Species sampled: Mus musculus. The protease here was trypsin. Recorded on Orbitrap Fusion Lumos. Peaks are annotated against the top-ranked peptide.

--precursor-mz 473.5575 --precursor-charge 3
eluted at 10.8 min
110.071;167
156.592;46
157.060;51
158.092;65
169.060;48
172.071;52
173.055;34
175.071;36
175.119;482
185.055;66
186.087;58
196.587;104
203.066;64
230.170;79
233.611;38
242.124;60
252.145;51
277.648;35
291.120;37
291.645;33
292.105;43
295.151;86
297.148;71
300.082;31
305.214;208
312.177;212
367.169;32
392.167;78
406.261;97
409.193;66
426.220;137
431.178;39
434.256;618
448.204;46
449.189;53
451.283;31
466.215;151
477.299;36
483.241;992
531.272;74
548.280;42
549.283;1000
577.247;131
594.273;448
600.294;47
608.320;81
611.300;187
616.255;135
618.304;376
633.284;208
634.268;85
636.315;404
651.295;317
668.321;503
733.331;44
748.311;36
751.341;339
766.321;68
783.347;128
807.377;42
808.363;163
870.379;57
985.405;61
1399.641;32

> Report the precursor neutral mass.
The neutral mass is 1417.651 Da, from (m/z − 1.00728) × 3.

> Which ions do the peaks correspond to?
m/z 110.071: H immonium
m/z 156.592: y2++
m/z 158.092: y1-NH3
m/z 172.071: internal GN
m/z 173.055: internal DG
m/z 175.071: internal DS-CO
m/z 175.119: y1
m/z 185.055: internal DS-H2O
m/z 186.087: internal GQ
m/z 203.066: internal DS
m/z 233.611: y4-NH3++
m/z 242.124: y4++
m/z 295.151: y2-NH3
m/z 305.214: whole tag
m/z 312.177: y2
m/z 406.261: a1
m/z 409.193: y3-NH3
m/z 426.220: y3
m/z 434.256: b1
m/z 466.215: y4-NH3
m/z 483.241: y4
m/z 531.272: b2-H2O
m/z 549.283: b2
m/z 594.273: y5-NH3
m/z 608.320: a3
m/z 611.300: y5
m/z 618.304: b3-H2O
m/z 636.315: b3
m/z 651.295: y6-NH3
m/z 668.321: y6
m/z 733.331: b4-H2O
m/z 751.341: b4
m/z 766.321: y7-NH3
m/z 783.347: y7
m/z 808.363: b5
m/z 870.379: y8
m/z 985.405: y9

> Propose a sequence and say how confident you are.
(+304.21)-EDSDGQGNHR
ID confidence: near certain
Alternatives: none in contention

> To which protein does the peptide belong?
Solute carrier family 12 member 4 (Slc12a4, Q9JIS8), residues 35 to 44.

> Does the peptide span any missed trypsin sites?
Zero.

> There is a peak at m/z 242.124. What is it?
At m/z 242.124: y4++, corresponding to the last 4 residues (GNHR), charge 2+.

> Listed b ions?
b1, b2, b3, b4 and b5.